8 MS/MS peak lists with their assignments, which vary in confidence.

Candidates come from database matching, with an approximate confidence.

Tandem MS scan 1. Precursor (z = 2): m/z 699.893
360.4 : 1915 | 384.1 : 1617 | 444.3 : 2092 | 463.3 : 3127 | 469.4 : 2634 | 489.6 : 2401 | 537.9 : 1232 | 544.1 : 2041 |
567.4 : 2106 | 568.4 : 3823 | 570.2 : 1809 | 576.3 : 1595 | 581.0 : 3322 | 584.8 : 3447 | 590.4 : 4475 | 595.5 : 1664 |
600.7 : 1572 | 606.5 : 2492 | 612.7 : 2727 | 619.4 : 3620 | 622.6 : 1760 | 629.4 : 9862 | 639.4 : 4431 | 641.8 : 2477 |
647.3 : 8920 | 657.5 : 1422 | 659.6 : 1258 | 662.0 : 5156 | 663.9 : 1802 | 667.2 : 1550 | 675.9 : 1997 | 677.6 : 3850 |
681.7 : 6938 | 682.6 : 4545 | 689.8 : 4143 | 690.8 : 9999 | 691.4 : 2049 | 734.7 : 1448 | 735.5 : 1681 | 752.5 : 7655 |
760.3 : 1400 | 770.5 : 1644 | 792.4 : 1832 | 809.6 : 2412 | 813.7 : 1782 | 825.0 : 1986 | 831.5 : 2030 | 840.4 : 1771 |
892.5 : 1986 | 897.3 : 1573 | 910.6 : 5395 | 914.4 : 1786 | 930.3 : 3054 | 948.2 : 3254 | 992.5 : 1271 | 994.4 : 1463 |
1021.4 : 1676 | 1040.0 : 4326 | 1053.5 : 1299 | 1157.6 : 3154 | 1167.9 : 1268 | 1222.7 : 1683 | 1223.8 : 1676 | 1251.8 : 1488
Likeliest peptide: [Carbamidomethyl]-ALNIVALGTEQGR
Confidence in the match: 70%
Identified fragments:
b4: 469.4
b5: 568.4
y5: 590.4
b6: 639.4
y6: 647.3
prec-18^2+: 690.8
b7-17: 735.5
b7: 752.5
y7: 760.3
b8: 809.6
y8: 831.5
b9-18: 892.5
b9: 910.6
y11: 1157.6

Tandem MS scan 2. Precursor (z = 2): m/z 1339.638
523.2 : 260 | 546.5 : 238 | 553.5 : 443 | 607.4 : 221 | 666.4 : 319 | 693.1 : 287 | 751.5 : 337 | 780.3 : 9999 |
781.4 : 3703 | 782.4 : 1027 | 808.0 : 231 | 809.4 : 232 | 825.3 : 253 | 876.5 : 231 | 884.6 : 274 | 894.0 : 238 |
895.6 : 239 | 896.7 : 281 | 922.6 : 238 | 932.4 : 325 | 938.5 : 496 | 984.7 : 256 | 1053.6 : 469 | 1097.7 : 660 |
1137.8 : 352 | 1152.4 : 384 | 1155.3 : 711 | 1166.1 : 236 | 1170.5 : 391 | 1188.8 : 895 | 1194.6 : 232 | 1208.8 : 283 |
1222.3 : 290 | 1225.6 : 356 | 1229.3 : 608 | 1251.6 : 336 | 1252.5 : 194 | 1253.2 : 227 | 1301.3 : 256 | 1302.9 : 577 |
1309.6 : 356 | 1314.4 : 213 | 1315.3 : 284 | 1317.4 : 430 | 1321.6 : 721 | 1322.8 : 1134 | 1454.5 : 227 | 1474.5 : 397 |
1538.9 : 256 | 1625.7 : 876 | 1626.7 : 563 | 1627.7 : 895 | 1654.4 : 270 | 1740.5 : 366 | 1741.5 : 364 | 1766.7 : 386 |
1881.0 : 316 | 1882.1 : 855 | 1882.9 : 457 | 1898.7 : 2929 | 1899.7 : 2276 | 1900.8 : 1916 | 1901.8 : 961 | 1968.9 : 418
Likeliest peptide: IQQDLINIDATDSGGELDPHGADQR
Confidence in the match: 99%
Modified residues: none; Calculated mass: 2677.2580 Da; Intensity explained: 56%; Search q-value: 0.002
Identified fragments:
y7: 780.3
y7 13C: 781.4
b7: 825.3
b8: 938.5
b9: 1053.6
y21^2+: 1097.7
b23^2+: 1188.8
y11: 1194.6
b11: 1225.6
y12: 1251.6
y12 13C: 1252.5
y13-17: 1321.6
y16: 1625.7
y16 13C: 1626.7
b17-17: 1766.7
b18-18: 1881.0
b18: 1898.7
b18 13C: 1899.7

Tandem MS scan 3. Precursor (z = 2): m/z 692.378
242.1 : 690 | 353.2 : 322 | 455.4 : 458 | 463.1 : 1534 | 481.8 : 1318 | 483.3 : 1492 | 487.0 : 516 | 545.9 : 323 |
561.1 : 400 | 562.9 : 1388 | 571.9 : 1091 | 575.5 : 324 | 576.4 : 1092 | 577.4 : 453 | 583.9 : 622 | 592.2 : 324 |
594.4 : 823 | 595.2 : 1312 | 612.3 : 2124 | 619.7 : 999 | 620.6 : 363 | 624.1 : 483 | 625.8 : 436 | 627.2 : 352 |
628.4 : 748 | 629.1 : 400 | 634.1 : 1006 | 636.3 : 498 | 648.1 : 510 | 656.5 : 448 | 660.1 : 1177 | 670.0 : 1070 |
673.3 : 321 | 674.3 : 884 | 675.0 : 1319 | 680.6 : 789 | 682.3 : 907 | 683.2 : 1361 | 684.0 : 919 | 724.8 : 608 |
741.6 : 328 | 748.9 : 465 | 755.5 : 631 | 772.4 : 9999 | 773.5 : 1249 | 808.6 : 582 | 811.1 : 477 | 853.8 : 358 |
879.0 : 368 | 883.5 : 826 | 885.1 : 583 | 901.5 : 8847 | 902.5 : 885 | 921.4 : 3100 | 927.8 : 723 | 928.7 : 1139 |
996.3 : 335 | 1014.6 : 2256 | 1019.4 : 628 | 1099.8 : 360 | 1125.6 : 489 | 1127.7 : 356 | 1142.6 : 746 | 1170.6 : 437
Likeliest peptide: GALQIQ[Deamidated]PVLDNSK
Confidence in the match: 99%
Modified residues: deamidation on Q6; Calculated mass: 1382.7405 Da; Intensity explained: 66%; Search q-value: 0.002
Identified fragments:
b3: 242.1
b4-17: 353.2
a5: 455.4
y4: 463.1
b5: 483.3
y10-18^2+: 562.9
y10^2+: 571.9
y5: 576.4
y5 13C: 577.4
b6-18: 594.4
b6-17: 595.2
b6: 612.3
y11^2+: 628.4
prec-18^2+: 683.2
y7-17: 755.5
y7: 772.4
y7 13C: 773.5
b8: 808.6
y8-18: 883.5
y8: 901.5
y8 13C: 902.5
b9: 921.4
y9: 1014.6
b10-17: 1019.4
y10-17: 1125.6
y10: 1142.6

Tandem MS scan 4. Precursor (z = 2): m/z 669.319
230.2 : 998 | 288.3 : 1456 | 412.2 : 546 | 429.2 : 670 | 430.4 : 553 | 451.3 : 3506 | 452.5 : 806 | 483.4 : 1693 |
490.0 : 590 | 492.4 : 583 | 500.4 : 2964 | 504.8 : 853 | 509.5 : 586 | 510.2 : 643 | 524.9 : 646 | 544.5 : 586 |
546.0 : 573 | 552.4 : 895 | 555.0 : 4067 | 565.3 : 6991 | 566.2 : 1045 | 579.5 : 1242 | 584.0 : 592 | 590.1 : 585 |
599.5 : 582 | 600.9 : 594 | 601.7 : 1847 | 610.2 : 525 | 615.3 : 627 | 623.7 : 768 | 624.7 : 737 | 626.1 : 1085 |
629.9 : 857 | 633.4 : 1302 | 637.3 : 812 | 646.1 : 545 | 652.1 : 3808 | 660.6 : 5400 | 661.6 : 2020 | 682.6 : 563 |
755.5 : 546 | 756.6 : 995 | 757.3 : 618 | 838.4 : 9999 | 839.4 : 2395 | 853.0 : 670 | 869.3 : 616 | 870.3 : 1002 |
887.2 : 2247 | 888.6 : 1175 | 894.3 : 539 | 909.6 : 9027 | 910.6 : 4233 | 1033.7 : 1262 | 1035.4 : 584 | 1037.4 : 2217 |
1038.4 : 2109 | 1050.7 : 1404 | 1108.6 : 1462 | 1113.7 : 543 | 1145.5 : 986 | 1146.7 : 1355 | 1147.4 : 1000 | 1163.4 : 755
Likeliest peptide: [Carbamidomethyl]-GDAQAC[Carbamidomethyl]INYLR
Confidence in the match: 65%
Identified fragments:
b2: 230.2
y2: 288.3
b4-17: 412.2
b4: 429.2
y3: 451.3
b5-17: 483.4
b5: 500.4
y9^2+: 555.0
y4: 565.3
y4 13C: 566.2
prec-18^2+: 660.6
b7-18: 755.5
y6: 838.4
y6 13C: 839.4
b8-18: 869.3
b8-17: 870.3
b8: 887.2
y7: 909.6
y7 13C: 910.6
y8: 1037.4
b9: 1050.7
y9: 1108.6
b10-18: 1145.5
b10-17: 1146.7
b10: 1163.4

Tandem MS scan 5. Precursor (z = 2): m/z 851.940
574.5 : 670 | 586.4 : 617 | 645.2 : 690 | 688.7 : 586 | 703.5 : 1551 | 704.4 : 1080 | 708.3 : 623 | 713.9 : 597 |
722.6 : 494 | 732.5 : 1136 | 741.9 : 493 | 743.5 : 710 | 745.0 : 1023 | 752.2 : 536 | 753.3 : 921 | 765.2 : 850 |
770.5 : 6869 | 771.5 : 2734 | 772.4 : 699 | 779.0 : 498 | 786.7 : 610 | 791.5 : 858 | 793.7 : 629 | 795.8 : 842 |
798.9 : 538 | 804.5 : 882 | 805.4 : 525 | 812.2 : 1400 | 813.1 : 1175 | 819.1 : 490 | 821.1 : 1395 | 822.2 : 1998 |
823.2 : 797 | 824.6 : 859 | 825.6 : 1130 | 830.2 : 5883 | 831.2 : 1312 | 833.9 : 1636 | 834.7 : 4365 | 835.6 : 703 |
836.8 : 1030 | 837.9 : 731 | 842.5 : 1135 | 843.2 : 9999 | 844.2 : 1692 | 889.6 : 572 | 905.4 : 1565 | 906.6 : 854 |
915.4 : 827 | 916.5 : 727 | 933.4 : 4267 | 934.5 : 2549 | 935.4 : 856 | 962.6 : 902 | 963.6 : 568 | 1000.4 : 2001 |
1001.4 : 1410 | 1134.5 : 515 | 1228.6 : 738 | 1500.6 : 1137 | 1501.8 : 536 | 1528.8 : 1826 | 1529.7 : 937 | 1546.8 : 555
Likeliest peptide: LTLSHETEPSGIGALR, carrying a sodium ion in place of a proton (+21.982 Da) at an undetermined site
Confidence in the match: 90%
Identified fragments:
y6: 586.4
b6: 703.5
b14^2+: 708.3
y14^2+: 745.0
y8: 770.5
y8 13C: 771.5
prec-18^2+: 843.2
a8: 905.4
b8-18: 915.4
b8: 933.4
b8 13C: 934.5
y11-17: 1134.5
b15: 1528.8
b15 13C: 1529.7

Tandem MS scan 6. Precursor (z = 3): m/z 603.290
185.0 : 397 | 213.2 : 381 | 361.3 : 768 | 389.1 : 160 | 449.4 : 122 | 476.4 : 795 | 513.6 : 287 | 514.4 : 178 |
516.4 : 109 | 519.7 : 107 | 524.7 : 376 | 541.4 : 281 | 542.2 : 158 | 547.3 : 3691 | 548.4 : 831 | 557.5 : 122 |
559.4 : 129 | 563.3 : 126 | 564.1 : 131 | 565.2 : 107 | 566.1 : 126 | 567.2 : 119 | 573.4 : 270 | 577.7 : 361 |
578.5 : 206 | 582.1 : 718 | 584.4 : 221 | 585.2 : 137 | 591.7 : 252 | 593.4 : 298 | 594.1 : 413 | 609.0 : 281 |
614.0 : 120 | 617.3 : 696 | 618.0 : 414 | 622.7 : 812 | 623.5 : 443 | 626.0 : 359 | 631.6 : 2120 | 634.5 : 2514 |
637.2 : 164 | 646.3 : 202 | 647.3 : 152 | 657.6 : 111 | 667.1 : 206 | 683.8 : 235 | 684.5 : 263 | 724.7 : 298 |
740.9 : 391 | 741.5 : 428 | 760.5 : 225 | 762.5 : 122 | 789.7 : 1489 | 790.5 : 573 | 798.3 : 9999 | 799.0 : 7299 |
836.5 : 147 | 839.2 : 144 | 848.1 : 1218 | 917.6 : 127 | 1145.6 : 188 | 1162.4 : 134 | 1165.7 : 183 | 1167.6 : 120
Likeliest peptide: LVDNVLQEDNVADGER with a sodium ion in place of a proton (+21.982 Da); the site is not settled
Confidence in the match: 90%
Identified fragments:
b2: 213.2
y3: 361.3
y4: 476.4
b5: 541.4
y5: 547.3
y5 13C: 548.4
y10^2+: 577.7
b10^2+: 582.1
b11-18^2+: 622.7
b11^2+: 631.6
y11^2+: 634.5
y6: 646.3
b12^2+: 667.1
y12^2+: 683.8
b13^2+: 724.7
y13^2+: 740.9
y7: 760.5
y14-18^2+: 789.7
y14^2+: 798.3
y15^2+: 848.1

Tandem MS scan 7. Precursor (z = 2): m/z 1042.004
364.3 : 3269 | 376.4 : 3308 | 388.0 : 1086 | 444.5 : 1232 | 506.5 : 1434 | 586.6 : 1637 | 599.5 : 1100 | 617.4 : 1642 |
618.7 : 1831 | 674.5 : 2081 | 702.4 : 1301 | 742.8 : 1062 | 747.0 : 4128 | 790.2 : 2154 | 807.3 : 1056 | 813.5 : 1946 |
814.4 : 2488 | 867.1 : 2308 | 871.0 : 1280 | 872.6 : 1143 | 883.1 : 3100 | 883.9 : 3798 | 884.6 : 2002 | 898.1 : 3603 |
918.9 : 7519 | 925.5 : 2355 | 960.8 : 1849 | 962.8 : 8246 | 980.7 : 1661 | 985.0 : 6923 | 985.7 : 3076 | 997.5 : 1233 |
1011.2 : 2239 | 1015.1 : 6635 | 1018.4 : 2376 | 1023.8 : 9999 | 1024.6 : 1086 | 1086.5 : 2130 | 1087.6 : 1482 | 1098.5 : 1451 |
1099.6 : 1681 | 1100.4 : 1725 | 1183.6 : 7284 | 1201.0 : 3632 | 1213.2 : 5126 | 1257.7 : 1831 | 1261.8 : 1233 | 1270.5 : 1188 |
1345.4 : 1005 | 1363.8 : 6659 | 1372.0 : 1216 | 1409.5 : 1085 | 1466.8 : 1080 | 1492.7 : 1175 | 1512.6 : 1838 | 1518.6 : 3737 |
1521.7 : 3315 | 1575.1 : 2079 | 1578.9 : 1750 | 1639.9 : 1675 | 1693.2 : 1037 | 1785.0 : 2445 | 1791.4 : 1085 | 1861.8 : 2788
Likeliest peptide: [Carbamidomethyl]-TPTSEFYNTGDPVAQSIAK
Confidence in the match: 35%
Identified fragments:
b4: 444.5
y6-18: 599.5
y6: 617.4
b6-18: 702.4
y8: 813.5
y10: 985.7
b8: 997.5
y11: 1086.5
y11 13C: 1087.6
b9: 1098.5
y12: 1201.0
b11: 1270.5
y13: 1363.8
b13: 1466.8
y15: 1639.9

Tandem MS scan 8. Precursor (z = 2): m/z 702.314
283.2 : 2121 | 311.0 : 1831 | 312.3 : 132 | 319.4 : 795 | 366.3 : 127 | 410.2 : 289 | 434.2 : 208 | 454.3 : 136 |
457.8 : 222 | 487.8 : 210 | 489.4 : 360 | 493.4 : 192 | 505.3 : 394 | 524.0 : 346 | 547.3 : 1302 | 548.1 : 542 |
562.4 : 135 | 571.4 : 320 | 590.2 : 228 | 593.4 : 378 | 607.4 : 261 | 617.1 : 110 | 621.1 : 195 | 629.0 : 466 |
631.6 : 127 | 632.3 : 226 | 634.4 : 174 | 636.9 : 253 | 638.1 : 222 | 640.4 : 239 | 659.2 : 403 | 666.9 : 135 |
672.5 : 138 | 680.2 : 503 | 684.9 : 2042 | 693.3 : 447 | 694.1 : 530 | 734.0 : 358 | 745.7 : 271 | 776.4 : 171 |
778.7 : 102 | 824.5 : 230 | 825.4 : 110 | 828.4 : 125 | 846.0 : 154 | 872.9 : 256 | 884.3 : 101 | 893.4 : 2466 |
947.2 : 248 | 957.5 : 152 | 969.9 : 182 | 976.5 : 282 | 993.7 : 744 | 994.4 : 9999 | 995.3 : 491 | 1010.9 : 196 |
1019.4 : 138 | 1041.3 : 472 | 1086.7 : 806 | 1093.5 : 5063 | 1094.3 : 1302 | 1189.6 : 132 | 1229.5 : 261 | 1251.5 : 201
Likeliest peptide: FYVTD[Dehydrated]FSGADGSR
Confidence in the match: 75%
Not ruled out: FYVTDFS[Dehydrated]GADGSR [10%]
Identified fragments for the leading candidate:
a2: 283.2
b2: 311.0
y3: 319.4
b3: 410.2
y4: 434.2
y5: 505.3
y11^2+: 547.3
b5-18: 590.2
y12^2+: 629.0
y7-17: 632.3
b7-18: 824.5
b7-18 13C: 825.4
y9: 893.4
y10-18: 976.5
y10: 994.4
y10 13C: 995.3
y11: 1093.5
y11 13C: 1094.3
b12: 1229.5

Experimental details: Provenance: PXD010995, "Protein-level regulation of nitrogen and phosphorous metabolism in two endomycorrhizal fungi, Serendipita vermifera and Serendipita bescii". The biological material was derived from Serendipita vermifera MAFF 305830. Proteins were cut into peptides with trypsin. Fragment tolerance: 0.5 m/z.